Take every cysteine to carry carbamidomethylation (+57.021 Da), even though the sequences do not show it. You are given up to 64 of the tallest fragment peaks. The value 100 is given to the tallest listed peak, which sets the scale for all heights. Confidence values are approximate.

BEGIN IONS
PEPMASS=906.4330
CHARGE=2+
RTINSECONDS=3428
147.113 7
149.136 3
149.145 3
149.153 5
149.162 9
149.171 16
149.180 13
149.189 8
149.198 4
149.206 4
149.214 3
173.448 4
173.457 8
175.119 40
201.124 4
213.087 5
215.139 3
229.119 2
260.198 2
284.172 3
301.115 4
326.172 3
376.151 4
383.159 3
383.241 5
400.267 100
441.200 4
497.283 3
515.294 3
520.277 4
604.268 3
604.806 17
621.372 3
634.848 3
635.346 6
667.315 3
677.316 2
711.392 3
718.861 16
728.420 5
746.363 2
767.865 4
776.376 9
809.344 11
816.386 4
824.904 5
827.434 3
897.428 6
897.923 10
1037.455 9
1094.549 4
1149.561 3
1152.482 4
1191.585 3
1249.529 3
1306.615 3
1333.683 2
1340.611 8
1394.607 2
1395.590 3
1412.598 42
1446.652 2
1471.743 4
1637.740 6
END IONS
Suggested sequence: YPDLDTYSEGRDPKR - confident
Elemental formula: C78H118N22O28
Mass error: +1.6 ppm
Intensity explained: 63%
Cleavages seen: 8 of 14
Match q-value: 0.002
Species: Fusobacterium nucleatum
Neutral mass: 1810.851 Da
Order not shown by the fragments: L4-D5, T6-E9, G10-R11, P13-K14
Interpreted peaks: {"y1+": 175.119, "y3+": 400.267, "y4+": 515.294, "y6+": 728.420, "y10++": 604.806, "y12++": 718.861, "y13++": 776.376, "y14++": 824.904, "b3+": 376.151, "b5+": 604.268, "b12+": 1412.598, "b14+": 1637.740, "y3-NH3+": 383.241, "y4-H2O+": 497.283, "y6-NH3+": 711.392, "y10-NH3+": 1191.585, "y11-NH3+": 1306.615, "y13-NH3++": 767.865, "y14-NH3++": 816.386, "parent-H2O++": 897.428, "parent-NH3++": 897.923, "DL-CO internal": 201.124, "PD internal": 213.087, "DL internal": 229.119, "PDL internal": 326.172, "PDLD internal": 441.200}

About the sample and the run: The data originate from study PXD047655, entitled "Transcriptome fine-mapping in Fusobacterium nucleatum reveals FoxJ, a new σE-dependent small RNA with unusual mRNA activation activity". Taxonomy: Fusobacterium nucleatum subsp. nucleatum ATCC 23726. Sample conditions: strain: ATCC 23726; material: cells; genome: NZ_CP028109.1. enzyme=trypsin. Data were collected with HCD fragmentation on Orbitrap Fusion.